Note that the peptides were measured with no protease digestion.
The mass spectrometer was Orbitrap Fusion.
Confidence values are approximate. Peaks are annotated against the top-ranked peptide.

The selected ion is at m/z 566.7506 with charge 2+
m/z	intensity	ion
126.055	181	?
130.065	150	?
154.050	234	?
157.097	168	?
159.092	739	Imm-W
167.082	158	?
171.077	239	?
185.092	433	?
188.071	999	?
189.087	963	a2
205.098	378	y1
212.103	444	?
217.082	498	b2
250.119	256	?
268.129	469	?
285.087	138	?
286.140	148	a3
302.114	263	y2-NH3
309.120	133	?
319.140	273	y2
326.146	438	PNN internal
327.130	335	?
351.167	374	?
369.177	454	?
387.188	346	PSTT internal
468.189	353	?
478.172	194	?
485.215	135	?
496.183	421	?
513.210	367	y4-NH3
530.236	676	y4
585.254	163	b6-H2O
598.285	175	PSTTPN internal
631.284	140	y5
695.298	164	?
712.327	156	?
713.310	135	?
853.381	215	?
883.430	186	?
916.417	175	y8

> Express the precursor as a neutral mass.
1131.487 Da = 2 × (m/z − 1.00728).

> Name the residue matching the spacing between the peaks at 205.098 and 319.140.
The spacing of 114.042 matches asparagine (N), whose residue mass is 114.043.

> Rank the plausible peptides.
SEPSTTPNNW (99%)

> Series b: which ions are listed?
b2.

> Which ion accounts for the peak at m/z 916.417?
m/z 916.417 is labelled y8, which refers to the last 8 residues (PSTTPNNW), charge 1+.

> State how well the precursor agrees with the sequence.
Compared with the calculated m/z (566.7489), the error amounts to +3.0 ppm.